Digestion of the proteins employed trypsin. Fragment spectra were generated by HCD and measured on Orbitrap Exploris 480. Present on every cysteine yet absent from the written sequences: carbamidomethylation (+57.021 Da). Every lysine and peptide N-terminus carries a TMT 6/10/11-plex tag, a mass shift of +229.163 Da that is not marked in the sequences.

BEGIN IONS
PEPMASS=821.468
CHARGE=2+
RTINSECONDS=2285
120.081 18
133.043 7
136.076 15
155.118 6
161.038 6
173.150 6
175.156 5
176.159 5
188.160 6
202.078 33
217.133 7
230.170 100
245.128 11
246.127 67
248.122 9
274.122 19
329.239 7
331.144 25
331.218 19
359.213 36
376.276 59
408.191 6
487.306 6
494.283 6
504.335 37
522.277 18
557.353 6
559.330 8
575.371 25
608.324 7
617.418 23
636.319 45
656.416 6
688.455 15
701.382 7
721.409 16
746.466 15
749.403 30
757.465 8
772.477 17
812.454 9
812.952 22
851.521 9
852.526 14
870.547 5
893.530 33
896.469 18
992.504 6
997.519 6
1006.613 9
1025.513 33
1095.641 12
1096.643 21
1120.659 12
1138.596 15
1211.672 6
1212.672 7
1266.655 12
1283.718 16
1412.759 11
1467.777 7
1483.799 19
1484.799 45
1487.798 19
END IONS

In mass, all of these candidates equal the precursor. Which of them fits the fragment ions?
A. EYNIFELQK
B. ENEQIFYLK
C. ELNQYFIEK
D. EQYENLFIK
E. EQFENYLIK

Option A: EYNIFELQK. b and y ion matches: 16 for A, 4 for B, 4 for C, 4 for D and 4 for E.

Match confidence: 99%
Fragment annotation:
ion	m/z
immonium F	120.081
immonium Y	136.076
tag ion	230.170
a1+	331.218
b1+	359.213
y1+	376.276
y2-NH3+	487.306
a2+	494.283
y2+	504.335
b2+	522.277
a3+	608.324
y3+	617.418
b3+	636.319
a4+	721.409
y4+	746.466
b4+	749.403
prec-H2O++	812.454
prec-NH3++	812.952
y5+	893.530
b5+	896.469
a6+	997.519
y6+	1006.613
b6+	1025.513
y7+	1120.659
b7+	1138.596
b8+	1266.655
y8+	1283.718